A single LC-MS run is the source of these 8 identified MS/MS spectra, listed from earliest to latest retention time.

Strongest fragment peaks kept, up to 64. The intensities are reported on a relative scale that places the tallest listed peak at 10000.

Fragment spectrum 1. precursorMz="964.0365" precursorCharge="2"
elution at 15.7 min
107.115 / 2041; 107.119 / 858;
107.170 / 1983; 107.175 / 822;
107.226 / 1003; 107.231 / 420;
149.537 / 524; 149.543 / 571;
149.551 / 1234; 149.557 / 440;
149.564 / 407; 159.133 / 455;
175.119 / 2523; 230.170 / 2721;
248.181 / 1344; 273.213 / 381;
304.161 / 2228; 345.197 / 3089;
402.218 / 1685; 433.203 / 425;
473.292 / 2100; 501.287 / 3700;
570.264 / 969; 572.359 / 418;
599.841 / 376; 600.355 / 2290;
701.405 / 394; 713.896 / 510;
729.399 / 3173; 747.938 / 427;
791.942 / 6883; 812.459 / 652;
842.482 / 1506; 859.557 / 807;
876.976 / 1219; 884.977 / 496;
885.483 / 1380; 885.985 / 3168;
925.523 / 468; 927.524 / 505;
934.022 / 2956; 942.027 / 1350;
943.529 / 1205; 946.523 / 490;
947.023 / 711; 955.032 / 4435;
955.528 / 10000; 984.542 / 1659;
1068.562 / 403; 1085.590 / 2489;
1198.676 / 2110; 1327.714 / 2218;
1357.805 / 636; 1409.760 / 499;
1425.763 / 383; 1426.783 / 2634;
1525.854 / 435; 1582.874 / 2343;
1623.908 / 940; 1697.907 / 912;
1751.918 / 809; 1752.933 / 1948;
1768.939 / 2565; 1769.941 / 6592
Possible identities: {"(tmt)-DGVVEITGK(tmt)HEER": "99%"}
Peaks accounted for: {"175.119": "y_1 +R", "304.161": "y_2 +E", "433.203": "y_3 +E", "570.264": "y_4 +H", "927.524": "y_5 +K(tmt)", "984.542": "y_6 +G", "1085.590": "y_7 +T", "1198.676": "y_8 +I", "599.841": "y_8++", "1327.714": "y_9 +E", "1426.783": "y_10 +V", "713.896": "y_10++", "1525.854": "y_11 +V", "1582.874": "y_12 +G", "791.942": "y_12++", "345.197": "b_1 +(tmt)-D", "402.218": "b_2 +G", "501.287": "b_3 +V", "600.355": "b_4 +V", "729.399": "b_5 +E", "842.482": "b_6 +I", "943.529": "b_7 +T", "1357.805": "b_9 +GK(tmt)", "747.938": "b_10++ +H", "1623.908": "b_11 +E", "812.459": "b_11++", "876.976": "b_12++ +E", "1068.562": "y_7-NH3", "1409.760": "y_10-NH3", "925.523": "b_7-H2O", "473.292": "a_3", "572.359": "a_4", "701.405": "a_5", "955.032": "prec-H2O++", "955.528": "prec-NH3++", "230.170": "intact tag"}

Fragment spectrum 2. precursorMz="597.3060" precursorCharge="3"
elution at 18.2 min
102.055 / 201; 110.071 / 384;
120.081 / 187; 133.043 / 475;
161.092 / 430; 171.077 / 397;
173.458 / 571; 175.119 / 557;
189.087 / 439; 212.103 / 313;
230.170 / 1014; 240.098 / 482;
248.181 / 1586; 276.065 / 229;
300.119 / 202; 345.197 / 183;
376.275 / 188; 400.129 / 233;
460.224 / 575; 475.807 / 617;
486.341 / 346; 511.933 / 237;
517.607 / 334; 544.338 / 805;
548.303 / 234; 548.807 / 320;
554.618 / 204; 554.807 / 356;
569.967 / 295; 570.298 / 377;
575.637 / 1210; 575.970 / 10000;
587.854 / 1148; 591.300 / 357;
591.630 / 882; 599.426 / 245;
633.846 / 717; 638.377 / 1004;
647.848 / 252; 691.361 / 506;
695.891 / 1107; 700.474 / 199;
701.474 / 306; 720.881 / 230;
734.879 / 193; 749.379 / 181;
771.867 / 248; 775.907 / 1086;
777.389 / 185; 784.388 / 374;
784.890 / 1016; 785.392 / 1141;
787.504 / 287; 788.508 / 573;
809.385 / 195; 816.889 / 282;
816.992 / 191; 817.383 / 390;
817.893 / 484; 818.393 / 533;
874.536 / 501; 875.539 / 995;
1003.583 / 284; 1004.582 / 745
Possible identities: {"(tmt)-DDYK(tmt)QWSSM(ox)R": "90%"}
Peaks accounted for: {"175.119": "y_1 +R", "345.197": "b_1 +(tmt)-D", "460.224": "b_2 +D", "554.807": "b_5++ +YK(tmt)Q", "647.848": "b_6++ +W", "691.361": "b_7++ +S", "734.879": "b_8++ +S", "240.098": "y_4-NH3++", "575.970": "prec-CH4SO+++", "591.300": "prec-H2O+++", "591.630": "prec-NH3+++", "230.170": "intact tag"}

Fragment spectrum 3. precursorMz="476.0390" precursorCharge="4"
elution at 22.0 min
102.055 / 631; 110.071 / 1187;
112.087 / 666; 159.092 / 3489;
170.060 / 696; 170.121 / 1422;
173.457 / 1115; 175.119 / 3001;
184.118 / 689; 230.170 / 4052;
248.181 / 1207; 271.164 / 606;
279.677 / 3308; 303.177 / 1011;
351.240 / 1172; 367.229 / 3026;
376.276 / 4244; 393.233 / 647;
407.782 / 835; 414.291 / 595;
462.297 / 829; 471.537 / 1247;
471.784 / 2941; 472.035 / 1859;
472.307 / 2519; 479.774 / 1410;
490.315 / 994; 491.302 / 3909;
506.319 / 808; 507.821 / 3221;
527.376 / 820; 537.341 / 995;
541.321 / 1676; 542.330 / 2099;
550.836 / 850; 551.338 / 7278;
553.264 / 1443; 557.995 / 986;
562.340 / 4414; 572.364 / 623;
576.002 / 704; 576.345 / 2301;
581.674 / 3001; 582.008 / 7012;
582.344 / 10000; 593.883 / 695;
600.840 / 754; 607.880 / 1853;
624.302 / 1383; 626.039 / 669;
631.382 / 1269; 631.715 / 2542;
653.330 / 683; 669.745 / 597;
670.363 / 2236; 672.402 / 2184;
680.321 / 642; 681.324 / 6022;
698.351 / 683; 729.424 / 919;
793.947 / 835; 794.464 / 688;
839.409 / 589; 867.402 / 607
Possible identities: {"(tmt)-NK(tmt)LEASIENLRR": "99%"}
Peaks accounted for: {"175.119": "y_1 +R", "279.677": "y_4++ +NLR", "479.774": "y_8++", "600.840": "y_10++ +LE", "351.240": "b_2++ +(tmt)-NK(tmt)", "407.782": "b_3++ +L", "472.307": "b_4++ +E", "507.821": "b_5++ +A", "551.338": "b_6++ +S", "607.880": "b_7++ +I", "672.402": "b_8++ +E", "729.424": "b_9++ +N", "576.345": "b_11+++ +LR", "541.321": "y_4-NH3", "271.164": "y_4-NH3++", "670.363": "y_5-NH3", "542.330": "b_6-H2O++", "471.537": "prec-H2O++++", "471.784": "prec-NH3++++", "102.055": "immonium E", "112.087": "immonium R-NH3", "230.170": "intact tag", "472.035": "prec-NH3++++ iso1"}

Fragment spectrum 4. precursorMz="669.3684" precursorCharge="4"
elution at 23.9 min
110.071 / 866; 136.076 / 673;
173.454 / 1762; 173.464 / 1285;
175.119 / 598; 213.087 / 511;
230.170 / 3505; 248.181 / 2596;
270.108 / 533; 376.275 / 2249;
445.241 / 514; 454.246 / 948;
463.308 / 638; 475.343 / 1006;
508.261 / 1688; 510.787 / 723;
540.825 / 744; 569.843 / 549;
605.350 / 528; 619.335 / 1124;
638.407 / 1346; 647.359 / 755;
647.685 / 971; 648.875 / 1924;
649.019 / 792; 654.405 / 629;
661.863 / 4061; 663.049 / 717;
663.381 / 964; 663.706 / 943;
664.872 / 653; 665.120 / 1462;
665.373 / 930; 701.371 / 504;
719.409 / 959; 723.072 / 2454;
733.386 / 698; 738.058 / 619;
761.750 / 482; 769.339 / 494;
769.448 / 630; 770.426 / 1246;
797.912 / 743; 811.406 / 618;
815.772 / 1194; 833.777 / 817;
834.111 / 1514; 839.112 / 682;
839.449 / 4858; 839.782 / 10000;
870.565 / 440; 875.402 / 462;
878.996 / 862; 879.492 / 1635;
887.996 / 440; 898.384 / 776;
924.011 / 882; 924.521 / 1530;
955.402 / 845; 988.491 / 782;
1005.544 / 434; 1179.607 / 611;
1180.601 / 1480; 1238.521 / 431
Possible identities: {"(tmt)-YDGK(tmt)WEVEEMK(tmt)ESK(tmt)": "90%"}
Peaks accounted for: {"376.275": "y_1 +K(tmt)", "463.308": "y_2 +S", "540.825": "y_5++ +MK(tmt)E", "605.350": "y_6++ +E", "719.409": "y_8++ +VE", "723.072": "y_12+++", "508.261": "b_2 +(tmt)-YD", "619.335": "b_6++", "733.386": "b_8++ +VE", "797.912": "b_9++ +E", "738.058": "b_12+++ +MK(tmt)E", "664.872": "prec-H2O++++", "665.120": "prec-NH3++++", "136.076": "immonium Y", "230.170": "intact tag", "665.373": "prec-NH3++++ iso1"}

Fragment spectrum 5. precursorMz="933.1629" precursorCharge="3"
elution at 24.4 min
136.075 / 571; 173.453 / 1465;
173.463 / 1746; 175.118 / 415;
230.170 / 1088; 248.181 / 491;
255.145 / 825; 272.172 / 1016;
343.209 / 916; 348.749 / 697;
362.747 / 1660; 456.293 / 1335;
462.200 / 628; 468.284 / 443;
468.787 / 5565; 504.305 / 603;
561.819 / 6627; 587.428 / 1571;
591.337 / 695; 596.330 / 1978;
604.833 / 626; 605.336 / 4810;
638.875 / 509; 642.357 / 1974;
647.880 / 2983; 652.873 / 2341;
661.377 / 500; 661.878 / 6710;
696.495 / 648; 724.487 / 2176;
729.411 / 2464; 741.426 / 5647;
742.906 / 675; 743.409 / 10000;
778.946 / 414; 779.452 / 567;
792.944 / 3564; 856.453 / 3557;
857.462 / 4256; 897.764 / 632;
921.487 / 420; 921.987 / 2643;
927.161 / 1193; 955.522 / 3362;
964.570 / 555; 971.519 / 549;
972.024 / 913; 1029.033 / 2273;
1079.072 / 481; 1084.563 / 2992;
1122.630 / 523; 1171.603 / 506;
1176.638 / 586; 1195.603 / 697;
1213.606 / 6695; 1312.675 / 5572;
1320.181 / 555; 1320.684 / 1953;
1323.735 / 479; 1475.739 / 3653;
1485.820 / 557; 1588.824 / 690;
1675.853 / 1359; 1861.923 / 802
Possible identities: {"(tmt)-K(tmt)HPDADSLYVEEVDVGEIAPR": "99%"}
Peaks accounted for: {"175.118": "y_1 +R", "272.172": "y_2 +P", "343.209": "y_3 +A", "456.293": "y_4 +I", "642.357": "y_6 +GE", "741.426": "y_7 +V", "856.453": "y_8 +D", "955.522": "y_9 +V", "1084.563": "y_10 +E", "1213.606": "y_11 +E", "1312.675": "y_12 +V", "1475.739": "y_13 +Y", "1588.824": "y_14 +L", "1675.853": "y_15 +S", "1861.923": "y_17 +AD", "587.428": "b_1 +(tmt)-K(tmt)", "724.487": "b_2 +H", "362.747": "b_2++", "468.787": "b_4++ +PD", "504.305": "b_5++ +A", "1122.630": "b_6 +D", "561.819": "b_6++", "605.336": "b_7++ +S", "661.878": "b_8++ +L", "1485.820": "b_9 +Y", "743.409": "b_9++", "792.944": "b_10++ +V", "857.462": "b_11++ +E", "921.987": "b_12++ +E", "971.519": "b_13++ +V", "1029.033": "b_14++ +D", "1171.603": "b_17++ +VGE", "255.145": "y_2-NH3", "1195.603": "y_11-H2O", "596.330": "b_7-H2O++", "652.873": "b_8-H2O++", "696.495": "a_2", "927.161": "prec-H2O+++", "136.075": "immonium Y", "230.170": "intact tag", "972.024": "b_13++ iso1"}

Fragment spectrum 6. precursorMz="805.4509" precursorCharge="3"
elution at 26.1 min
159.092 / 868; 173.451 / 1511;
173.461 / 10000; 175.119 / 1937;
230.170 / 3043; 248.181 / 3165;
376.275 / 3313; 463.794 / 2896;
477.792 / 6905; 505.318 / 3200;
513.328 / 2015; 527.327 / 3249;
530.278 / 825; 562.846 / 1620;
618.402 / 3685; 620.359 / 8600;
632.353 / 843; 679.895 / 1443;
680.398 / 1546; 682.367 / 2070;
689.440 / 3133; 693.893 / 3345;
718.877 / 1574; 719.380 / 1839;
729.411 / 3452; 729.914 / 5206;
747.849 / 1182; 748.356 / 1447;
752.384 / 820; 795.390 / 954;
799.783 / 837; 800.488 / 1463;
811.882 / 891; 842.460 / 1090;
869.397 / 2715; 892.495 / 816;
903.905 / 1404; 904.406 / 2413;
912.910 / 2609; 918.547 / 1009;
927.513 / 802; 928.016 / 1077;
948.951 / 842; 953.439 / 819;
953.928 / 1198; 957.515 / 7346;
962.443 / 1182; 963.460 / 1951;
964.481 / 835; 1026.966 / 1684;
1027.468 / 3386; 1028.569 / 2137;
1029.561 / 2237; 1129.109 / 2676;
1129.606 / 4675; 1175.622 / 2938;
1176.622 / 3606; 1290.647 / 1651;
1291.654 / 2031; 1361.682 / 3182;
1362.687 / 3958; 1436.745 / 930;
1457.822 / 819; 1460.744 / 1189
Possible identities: {"(tmt)-EK(tmt)THVADFAPEVAWVTR": "90%"}
Peaks accounted for: {"175.119": "y_1 +R", "632.353": "y_5", "957.515": "y_8 +PEV", "1175.622": "y_10 +FA", "1290.647": "y_11 +D", "1361.682": "y_12 +A", "1460.744": "y_13 +V", "477.792": "b_4++", "527.327": "b_5++ +V", "562.846": "b_6++ +A", "620.359": "b_7++ +D", "693.893": "b_8++ +F", "1457.822": "b_9 +A", "729.411": "b_9++", "842.460": "b_11++ +PE", "927.513": "b_13++ +VA", "800.488": "b_3-NH3", "159.092": "immonium W", "230.170": "intact tag", "729.914": "b_9++ iso1", "928.016": "b_13++ iso1", "1176.622": "y_10 iso1", "1291.654": "y_11 iso1", "1362.687": "y_12 iso1"}

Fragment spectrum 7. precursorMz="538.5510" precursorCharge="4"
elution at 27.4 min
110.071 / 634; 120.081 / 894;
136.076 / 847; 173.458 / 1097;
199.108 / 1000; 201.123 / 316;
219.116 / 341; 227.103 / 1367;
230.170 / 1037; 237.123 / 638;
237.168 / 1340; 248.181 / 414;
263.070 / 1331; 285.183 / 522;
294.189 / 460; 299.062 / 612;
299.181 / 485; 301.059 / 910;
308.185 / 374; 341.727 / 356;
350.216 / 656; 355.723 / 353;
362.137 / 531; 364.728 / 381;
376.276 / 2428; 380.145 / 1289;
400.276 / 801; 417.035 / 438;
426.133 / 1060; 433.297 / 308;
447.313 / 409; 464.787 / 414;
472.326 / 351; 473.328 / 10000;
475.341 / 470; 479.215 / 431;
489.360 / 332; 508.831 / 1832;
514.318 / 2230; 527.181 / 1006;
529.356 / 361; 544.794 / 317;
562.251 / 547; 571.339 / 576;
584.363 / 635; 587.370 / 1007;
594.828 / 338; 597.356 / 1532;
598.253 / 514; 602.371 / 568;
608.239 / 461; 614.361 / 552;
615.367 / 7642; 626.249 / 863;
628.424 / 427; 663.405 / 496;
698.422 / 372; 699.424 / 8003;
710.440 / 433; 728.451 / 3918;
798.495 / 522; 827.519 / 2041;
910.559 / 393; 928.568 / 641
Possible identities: {"(tmt)-GINTLVTYDM(ox)VPEPK(tmt)": "99%"}
Peaks accounted for: {"376.276": "y_1 +K(tmt)", "473.328": "y_2 +P", "237.168": "y_2++", "602.371": "y_3 +E", "699.424": "y_4 +P", "350.216": "y_4++", "798.495": "y_5 +V", "400.276": "b_2 +(tmt)-GI", "514.318": "b_3 +N", "615.367": "b_4 +T", "728.451": "b_5 +L", "827.519": "b_6 +V", "928.568": "b_7 +T", "584.363": "y_3-H2O", "597.356": "b_4-H2O", "710.440": "b_5-H2O", "910.559": "b_7-H2O", "587.370": "a_4", "199.108": "int. PE-CO", "201.123": "int. VT", "227.103": "int. PE", "263.070": "int. DM(ox)", "362.137": "int. DM(ox)V", "380.145": "int. TYD", "426.133": "int. YDM(ox)", "479.215": "int. VTYD", "527.181": "int. TYDM(ox)", "136.076": "immonium Y", "230.170": "intact tag"}

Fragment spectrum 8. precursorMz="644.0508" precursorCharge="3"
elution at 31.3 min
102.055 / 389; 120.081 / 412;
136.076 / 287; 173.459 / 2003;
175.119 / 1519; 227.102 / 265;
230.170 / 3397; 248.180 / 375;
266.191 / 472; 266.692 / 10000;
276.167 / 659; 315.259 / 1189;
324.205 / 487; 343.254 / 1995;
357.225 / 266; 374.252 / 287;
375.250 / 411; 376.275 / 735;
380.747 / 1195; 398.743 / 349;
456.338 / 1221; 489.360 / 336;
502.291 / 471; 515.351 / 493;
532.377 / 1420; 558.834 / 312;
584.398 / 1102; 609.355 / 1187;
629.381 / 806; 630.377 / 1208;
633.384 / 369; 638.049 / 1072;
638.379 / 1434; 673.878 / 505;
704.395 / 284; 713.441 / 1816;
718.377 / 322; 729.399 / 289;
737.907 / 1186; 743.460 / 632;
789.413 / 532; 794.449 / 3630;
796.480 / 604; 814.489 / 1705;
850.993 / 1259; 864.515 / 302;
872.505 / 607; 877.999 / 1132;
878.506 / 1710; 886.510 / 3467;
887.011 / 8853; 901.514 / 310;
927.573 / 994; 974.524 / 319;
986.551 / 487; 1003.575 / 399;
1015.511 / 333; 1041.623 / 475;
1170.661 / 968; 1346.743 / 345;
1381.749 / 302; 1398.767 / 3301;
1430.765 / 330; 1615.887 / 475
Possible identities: {"(tmt)-ILQETLNELDK(tmt)R": "99%"}
Peaks accounted for: {"175.119": "y_1 +R", "532.377": "y_2 +K(tmt)", "266.692": "y_2++", "324.205": "y_3++ +D", "380.747": "y_4++ +L", "1003.575": "y_6 +NE", "502.291": "y_6++", "558.834": "y_7++ +L", "609.355": "y_8++ +T", "1346.743": "y_9 +E", "673.878": "y_9++", "737.907": "y_10++ +Q", "794.449": "y_11++ +L", "343.254": "b_1 +(tmt)-I", "456.338": "b_2 +L", "584.398": "b_3 +Q", "713.441": "b_4 +E", "814.489": "b_5 +T", "927.573": "b_6 +L", "1041.623": "b_7 +N", "1170.661": "b_8 +E", "1398.767": "b_10 +LD", "515.351": "y_2-NH3", "630.377": "y_3-NH3", "743.460": "y_4-NH3", "872.505": "y_5-NH3", "986.551": "y_6-NH3", "729.399": "y_10-NH3++", "796.480": "b_5-H2O", "1381.749": "b_10-NH3", "315.259": "a_1", "638.049": "prec-H2O+++", "638.379": "prec-NH3+++", "102.055": "immonium E", "230.170": "intact tag"}

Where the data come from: Derived from Homo sapiens. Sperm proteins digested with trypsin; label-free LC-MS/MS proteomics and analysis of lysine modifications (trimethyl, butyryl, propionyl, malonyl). Proteins were cut into peptides with trypsin. For these measurements the instrument was Orbitrap Fusion and fragmentation was done by HCD.